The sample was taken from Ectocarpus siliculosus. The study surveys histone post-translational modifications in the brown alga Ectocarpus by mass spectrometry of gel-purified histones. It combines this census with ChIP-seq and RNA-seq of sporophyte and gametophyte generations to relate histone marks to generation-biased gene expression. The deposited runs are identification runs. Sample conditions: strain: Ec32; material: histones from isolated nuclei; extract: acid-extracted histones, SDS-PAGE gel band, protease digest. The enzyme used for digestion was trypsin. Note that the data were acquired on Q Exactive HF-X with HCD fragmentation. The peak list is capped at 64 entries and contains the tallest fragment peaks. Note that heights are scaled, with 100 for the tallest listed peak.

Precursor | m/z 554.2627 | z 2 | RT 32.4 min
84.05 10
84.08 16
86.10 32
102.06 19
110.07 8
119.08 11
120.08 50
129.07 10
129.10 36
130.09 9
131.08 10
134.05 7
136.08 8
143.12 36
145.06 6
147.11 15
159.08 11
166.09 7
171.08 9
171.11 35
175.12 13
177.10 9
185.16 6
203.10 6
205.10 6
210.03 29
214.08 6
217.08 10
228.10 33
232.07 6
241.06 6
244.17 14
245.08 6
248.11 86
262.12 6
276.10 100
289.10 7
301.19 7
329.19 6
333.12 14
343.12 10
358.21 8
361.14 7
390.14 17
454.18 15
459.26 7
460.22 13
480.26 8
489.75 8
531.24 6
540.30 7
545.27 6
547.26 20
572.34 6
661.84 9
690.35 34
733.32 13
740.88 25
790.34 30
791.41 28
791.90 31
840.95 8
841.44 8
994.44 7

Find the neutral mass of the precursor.
The neutral mass is 1106.511 Da, from (m/z − 1.00728) × 2.

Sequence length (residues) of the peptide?
Number of residues: 13.

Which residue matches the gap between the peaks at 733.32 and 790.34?
A difference of 57.02 is observed; it matches glycine (G), residue mass 57.02.

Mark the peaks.
175.12	y1
460.22	y6
547.26	y7
733.32	y9
790.34	y10
994.44	y12
171.11	b2
143.12	a2
262.12	GFG internal
84.05	immonium E-H2O
86.10	immonium L/I
102.06	immonium E
120.08	immonium F

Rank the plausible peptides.
1) LGFGGESGGGGGR, probability 0.99